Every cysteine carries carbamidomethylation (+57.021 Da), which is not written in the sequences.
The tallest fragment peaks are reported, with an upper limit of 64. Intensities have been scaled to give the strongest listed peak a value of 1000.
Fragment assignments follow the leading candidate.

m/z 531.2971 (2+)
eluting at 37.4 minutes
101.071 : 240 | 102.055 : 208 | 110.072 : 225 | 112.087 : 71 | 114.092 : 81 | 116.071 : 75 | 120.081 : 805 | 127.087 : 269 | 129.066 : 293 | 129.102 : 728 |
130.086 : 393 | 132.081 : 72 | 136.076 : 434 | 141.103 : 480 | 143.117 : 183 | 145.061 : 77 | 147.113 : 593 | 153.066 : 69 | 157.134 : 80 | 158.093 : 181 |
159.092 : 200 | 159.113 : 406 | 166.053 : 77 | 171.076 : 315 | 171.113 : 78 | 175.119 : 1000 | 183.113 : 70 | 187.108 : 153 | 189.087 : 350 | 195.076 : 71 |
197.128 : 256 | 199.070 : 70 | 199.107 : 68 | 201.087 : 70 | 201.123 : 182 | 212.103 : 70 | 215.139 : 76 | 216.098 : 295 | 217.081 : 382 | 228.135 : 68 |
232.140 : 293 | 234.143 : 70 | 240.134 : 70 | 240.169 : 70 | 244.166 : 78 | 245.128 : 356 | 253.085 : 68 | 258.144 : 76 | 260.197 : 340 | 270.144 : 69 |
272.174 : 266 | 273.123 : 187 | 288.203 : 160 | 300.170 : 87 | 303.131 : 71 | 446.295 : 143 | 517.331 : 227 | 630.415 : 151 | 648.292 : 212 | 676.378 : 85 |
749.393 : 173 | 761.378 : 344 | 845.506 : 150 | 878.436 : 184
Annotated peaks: 101.071 [imm Q] | 129.102 [y1-H2O] | 130.086 [y1-NH3] | 147.113 [y1] | 189.087 [a2] | 199.070 [b2-H2O] | 217.081 [b2] | 240.134 [internal ASV-H2O] | 258.144 [internal ASV] | 260.197 [y2] | 446.295 [y4] | 517.331 [y5] | 630.415 [y6] | 845.506 [y8]
ID: TDSQIASVLK
ID confidence: 99%
Alternative assignments: none
Modified residues: none; Intensity explained: 28%; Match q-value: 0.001; Taxon: Phaeodactylum tricornutum; Observed mass: 1060.580 Da; Stretches of unproven order: T1-D2, S3-Q4, S7-V8

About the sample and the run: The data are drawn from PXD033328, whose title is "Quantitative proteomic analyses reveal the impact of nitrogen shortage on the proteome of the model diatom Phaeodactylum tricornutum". Sample: Phaeodactylum tricornutum. Enzyme: trypsin. MS instrument: Q Exactive HF | fragmentation: HCD.